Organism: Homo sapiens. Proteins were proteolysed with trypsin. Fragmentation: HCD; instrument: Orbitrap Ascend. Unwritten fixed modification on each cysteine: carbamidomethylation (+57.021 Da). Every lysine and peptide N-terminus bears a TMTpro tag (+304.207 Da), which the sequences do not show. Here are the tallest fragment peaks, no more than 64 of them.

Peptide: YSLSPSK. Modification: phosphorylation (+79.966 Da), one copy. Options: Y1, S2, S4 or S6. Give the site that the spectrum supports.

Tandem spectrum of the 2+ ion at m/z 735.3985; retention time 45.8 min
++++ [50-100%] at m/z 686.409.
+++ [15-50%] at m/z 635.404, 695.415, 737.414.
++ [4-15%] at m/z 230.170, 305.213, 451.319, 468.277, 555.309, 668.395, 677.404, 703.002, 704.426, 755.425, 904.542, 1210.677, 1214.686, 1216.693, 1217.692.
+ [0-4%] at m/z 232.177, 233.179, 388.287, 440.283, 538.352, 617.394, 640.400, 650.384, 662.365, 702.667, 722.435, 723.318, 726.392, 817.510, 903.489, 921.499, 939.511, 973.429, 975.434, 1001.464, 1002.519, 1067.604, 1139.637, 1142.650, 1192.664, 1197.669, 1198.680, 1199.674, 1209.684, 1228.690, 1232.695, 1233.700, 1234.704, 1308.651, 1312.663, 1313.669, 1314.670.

The site turns out to be S4: YSLS(+79.97)PSK. S4 fits b2 at 555.309 and b3 at 668.395; the alternative, S2, fails to. For y2 at 538.352 and y3 at 635.404, S4 gives a match and placement on S6 gives none. It is S4, and not Y1, that fits b1 at 468.277, b2 at 555.309 and b3 at 668.395.

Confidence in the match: 99%
Interpreted peaks: 305.213 (cleaved tag) | 440.283 (a1) | 451.319 (y1) | 468.277 (b1) | 538.352 (y2) | 555.309 (b2) | 617.394 (y3-H2O) | 635.404 (y3) | 640.400 (a3) | 650.384 (b3-H2O) | 668.395 (b3) | 686.409 (precursor-H3PO4²⁺) | 704.426 (y4-H3PO4) | 726.392 (precursor-H2O²⁺) | 737.414 (b4-H3PO4) | 817.510 (y5-H3PO4) | 904.542 (y6-H3PO4) | 921.499 (b6-H3PO4) | 1001.464 (b6-H2O) | 1002.519 (y6)